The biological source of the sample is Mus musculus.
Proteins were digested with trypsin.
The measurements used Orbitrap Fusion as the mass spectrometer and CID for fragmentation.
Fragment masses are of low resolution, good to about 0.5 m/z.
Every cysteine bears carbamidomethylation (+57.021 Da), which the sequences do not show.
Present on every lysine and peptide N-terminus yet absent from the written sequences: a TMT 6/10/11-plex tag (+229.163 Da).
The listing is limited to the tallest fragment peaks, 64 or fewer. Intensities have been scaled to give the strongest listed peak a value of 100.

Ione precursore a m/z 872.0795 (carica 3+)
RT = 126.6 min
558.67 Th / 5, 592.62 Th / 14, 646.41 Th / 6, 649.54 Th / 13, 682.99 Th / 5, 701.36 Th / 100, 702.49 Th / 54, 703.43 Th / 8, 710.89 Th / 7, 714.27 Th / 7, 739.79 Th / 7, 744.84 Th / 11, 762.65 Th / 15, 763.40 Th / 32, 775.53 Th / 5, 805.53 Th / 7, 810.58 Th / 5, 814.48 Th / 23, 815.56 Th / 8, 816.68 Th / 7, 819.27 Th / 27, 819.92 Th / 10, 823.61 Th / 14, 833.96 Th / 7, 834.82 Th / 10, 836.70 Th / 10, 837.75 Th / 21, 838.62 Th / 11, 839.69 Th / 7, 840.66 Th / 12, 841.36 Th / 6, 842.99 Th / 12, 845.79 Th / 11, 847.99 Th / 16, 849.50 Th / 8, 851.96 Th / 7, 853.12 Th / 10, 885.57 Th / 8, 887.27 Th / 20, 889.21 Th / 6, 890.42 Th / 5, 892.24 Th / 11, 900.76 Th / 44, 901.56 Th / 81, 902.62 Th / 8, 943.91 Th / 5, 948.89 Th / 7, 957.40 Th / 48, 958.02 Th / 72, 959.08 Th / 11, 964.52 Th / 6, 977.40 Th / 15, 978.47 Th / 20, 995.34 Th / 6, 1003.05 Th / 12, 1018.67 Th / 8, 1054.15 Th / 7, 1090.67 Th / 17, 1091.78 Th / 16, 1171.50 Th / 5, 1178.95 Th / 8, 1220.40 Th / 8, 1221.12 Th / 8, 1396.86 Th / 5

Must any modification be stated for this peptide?
Yes. Modification(s): phosphorylation on S10.

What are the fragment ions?
* 701.36 = y6
* 814.48 = y7
* 977.40 = y8
* 1090.67 = y9
* 887.27 = y15++
* 762.65 = b12++
* 819.27 = b13++
* 900.76 = b14++
* 649.54 = b11-H3PO4++
* 851.96 = b14-H3PO4++
* 1171.50 = b20-H3PO4++
* 957.40 = b15++ or b16-H3PO4++
* 702.49 = y6 13C
* 815.56 = y7 13C

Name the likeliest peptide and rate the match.
HSSATESADS(+79.97)IEIYIPEAQTR
Conf.: 0.85
Alternative assignments: HSSATES(+79.97)ADSIEIYIPEAQTR (prob. 0.05)
Localization is not certain.

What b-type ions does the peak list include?
b12, b13 and b14.

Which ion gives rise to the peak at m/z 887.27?
The peak at m/z 887.27 is assigned to y15++, which represents the last 15 residues (SADSIEIYIPEAQTR), charge 2+.

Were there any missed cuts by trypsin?
Missed sites: 0.

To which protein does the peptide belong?
Disks large-associated protein 3 (Dlgap3, Q6PFD5), residues 956 to 976.